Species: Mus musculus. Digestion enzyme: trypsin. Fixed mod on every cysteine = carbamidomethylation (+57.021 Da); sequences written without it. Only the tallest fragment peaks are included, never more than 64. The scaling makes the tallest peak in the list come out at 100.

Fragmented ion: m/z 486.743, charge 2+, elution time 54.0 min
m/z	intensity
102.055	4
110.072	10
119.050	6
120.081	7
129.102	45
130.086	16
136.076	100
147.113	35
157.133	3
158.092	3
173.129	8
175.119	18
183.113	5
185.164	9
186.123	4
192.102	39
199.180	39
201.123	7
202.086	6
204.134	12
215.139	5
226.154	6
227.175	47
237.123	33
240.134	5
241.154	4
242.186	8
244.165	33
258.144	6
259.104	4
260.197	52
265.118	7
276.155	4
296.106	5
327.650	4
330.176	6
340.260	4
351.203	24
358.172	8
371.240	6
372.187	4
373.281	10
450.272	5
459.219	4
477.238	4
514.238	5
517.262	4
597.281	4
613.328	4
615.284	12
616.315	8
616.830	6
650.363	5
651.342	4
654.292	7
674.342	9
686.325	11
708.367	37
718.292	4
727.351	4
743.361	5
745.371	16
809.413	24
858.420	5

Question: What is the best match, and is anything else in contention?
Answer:
1) YTGSNVFGK - almost certain

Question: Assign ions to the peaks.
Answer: 120.081 (imm F), 129.102 (y1-H2O), 130.086 (y1-NH3), 136.076 (imm Y), 147.113 (y1), 186.123 (y2-H2O), 204.134 (y2), 237.123 (a2), 259.104 (int. GSN), 265.118 (b2), 351.203 (y3), 358.172 (int. GSNV), 450.272 (y4), 651.342 (y6), 708.367 (y7), 809.413 (y8)